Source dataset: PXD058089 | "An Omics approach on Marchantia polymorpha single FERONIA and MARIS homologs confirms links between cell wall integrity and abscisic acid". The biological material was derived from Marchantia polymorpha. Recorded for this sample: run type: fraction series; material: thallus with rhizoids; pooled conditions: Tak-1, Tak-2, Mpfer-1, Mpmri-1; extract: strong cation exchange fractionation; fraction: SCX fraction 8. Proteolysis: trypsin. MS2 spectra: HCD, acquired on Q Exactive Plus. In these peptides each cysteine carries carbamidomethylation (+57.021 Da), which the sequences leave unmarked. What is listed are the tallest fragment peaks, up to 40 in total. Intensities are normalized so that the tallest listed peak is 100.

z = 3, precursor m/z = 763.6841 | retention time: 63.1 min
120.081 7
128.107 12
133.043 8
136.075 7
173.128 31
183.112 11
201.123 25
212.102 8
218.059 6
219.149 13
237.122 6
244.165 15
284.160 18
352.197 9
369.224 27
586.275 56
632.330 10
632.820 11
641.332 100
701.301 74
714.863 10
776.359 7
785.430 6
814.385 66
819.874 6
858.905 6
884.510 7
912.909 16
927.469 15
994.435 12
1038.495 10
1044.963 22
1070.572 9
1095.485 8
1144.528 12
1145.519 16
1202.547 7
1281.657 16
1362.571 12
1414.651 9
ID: VTTYGESHGGGVGCIIDGCPPR
Certainty: very strong
Modifications: only the fixed ones | Theoretical neutral mass: 2288.0314 Da | Error: -0.4 ppm | Backbone bonds with an ion: 14 of 21 | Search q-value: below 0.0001 | Protein: Chorismate synthase (AXG93_1154s1170, A0A176WSY8) | Species: Marchantia polymorpha
Identified fragments:
133.043 immonium C(cam)
136.075 immonium Y
173.128 a2
183.112 b2-H2O
201.123 b2
218.059 internal GC
284.160 b3-H2O
352.197 y3-NH3
369.224 y3
586.275 y5
701.301 y6
776.359 y15²⁺
814.385 y7
819.874 y16²⁺
912.909 y18²⁺
927.469 y8
994.435 y19²⁺
1044.963 y20²⁺
1095.485 y21²⁺
1144.528 y10
1145.519 b12
1202.547 b13
1362.571 b14
1414.651 y14